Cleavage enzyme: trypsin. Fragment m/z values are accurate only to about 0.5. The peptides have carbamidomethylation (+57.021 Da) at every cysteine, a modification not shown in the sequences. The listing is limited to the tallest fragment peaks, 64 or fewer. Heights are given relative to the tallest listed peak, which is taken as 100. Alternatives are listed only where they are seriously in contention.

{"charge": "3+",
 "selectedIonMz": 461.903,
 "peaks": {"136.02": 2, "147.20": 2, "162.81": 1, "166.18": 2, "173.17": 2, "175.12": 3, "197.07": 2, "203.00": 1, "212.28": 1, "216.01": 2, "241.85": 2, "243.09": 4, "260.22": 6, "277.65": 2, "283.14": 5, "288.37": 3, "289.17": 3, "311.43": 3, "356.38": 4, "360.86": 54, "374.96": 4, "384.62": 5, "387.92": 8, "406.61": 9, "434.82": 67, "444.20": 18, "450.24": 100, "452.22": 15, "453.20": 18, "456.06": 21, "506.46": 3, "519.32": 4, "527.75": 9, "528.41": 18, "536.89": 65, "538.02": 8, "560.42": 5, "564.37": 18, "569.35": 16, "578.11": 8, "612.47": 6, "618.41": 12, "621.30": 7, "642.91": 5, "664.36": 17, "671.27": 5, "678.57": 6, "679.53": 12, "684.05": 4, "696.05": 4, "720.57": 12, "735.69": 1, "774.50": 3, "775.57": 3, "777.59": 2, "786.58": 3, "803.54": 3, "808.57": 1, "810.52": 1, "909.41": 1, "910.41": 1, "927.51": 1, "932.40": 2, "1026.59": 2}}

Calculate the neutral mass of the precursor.
1382.687 Da, i.e. (m/z − 1.00728) × 3.

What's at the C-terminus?
That is arginine (R).

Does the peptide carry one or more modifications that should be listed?
Reportable modification: yes; oxidation on M7.

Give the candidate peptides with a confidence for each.
1. QTVKDTM[Oxidation]EFIR (prob. 0.99)

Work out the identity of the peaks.
175.12 (y1), 288.37 (y2), 356.38 (y5(2+)), 406.61 (y6(2+)), 456.06 (precursor-18(3+)), 528.41 (y8(2+)), 564.37 (y4), 578.11 (y9(2+)), 927.51 (y7)

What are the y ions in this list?
y1, y2, y4, y5, y6, y7, y8 and y9.

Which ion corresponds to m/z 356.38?
The peak at m/z 356.38 is assigned to y5(2+), which represents the last 5 residues (MEFIR), charge 2+.

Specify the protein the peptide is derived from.
Centriolar coiled-coil protein of 110 kDa (CCP110, O43303), residues 825 to 835.